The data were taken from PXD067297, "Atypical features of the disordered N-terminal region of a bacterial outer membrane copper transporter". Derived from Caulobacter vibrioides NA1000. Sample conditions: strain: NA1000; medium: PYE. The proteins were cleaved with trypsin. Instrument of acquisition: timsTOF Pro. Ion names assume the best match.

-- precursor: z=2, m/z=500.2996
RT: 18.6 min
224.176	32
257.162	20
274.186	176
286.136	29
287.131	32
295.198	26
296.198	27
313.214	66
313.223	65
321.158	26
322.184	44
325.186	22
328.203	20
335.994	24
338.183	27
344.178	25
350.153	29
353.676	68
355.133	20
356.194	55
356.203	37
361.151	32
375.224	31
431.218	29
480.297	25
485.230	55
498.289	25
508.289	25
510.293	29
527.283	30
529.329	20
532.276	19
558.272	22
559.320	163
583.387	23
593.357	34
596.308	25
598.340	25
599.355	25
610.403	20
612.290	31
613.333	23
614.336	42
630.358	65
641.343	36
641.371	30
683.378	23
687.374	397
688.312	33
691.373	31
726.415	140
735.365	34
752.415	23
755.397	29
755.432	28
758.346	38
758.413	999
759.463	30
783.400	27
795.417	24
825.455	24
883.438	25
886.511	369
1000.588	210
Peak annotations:
ion	m/z
y2	274.186
y5	559.320
y6	630.358
y7	687.374
y8	758.413
y9	886.511
b3	313.223
b8	726.415
y2-NH3	257.162
y6-NH3	613.333
b2-H2O	224.176
b3-NH3	296.198
b6-H2O	480.297
Peptide: LKAGAGLDVR
Confidence: 99%
PTMs: none
Monoisotopic mass: 998.5873 Da
Precursor error: -2.6 ppm
Taxon: Caulobacter vibrioides
Precursor neutral mass: 998.585 Da
Order not shown by the fragments: G6-D8, V9-R10